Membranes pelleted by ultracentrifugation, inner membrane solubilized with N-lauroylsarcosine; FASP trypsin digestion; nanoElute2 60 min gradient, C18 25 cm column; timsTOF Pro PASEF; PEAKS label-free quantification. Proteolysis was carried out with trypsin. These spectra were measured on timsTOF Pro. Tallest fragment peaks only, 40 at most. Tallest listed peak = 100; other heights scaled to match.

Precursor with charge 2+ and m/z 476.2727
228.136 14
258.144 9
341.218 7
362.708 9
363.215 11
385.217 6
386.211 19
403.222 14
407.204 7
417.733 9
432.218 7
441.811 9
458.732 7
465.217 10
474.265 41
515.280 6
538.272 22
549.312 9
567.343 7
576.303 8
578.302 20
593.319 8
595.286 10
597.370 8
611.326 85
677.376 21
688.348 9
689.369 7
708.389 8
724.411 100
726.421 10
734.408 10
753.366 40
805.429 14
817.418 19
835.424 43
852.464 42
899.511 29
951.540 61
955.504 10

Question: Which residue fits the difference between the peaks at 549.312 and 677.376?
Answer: For a gap of 128.064, the match is glutamine (Q), with residue mass 128.059.

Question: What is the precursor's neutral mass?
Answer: It is 950.531 Da, since (m/z − 1.00728) × 2 gives that value.

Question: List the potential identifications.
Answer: VQIHAQQK
Match confidence: 99%

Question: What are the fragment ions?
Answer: 403.222 = y(3), 474.265 = y(4), 611.326 = y(5), 724.411 = y(6), 362.708 = y(6)^2, 852.464 = y(7), 228.136 = b(2), 341.218 = b(3), 549.312 = b(5), 677.376 = b(6), 805.429 = b(7), 258.144 = y(2)-NH3, 385.217 = y(3)-H2O, 951.540 = parent, 465.217 = internal HAQQ

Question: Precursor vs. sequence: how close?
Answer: The expected m/z is 476.2722, making the error +1.1 ppm.

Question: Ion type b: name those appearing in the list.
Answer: b2, b3, b5, b6 and b7.